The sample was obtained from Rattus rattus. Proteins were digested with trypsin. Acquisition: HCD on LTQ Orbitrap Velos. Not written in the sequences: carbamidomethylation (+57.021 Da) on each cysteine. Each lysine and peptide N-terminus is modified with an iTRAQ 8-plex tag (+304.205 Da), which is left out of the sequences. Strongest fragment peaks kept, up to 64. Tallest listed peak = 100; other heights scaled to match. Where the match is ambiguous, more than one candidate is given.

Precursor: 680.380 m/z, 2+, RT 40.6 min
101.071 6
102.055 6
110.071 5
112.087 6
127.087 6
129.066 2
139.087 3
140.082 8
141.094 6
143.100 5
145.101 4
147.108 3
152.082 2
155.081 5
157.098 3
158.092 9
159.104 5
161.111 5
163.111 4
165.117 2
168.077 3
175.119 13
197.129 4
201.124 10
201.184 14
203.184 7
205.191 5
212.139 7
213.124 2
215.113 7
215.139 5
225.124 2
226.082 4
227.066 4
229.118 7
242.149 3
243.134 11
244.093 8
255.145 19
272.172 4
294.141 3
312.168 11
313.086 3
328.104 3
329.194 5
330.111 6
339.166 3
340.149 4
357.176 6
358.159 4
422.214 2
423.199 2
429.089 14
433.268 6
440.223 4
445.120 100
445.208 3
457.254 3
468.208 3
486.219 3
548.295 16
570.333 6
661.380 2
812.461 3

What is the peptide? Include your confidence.
QDLEIQGPR
Probability correct: 0.99
Lower-ranked matches: none in contention

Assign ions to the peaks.
101.071 imm Q
102.055 imm E
112.087 imm R-NH3
158.092 y1-NH3
175.119 y1
255.145 y2-NH3
272.172 y2
312.168 y3-NH3
329.194 y3
340.149 internal DLE-H2O
358.159 internal DLE
433.268 b1
440.223 y4-NH3
457.254 y4
548.295 b2
570.333 y5
661.380 b3
812.461 y7

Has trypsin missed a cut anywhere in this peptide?
None were missed.

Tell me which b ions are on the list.
b1, b2 and b3.

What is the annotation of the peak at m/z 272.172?
The signal at m/z 272.172 corresponds to y2, namely the last 2 residues (PR), charge 1+.

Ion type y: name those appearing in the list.
y1, y2, y3, y4, y5 and y7.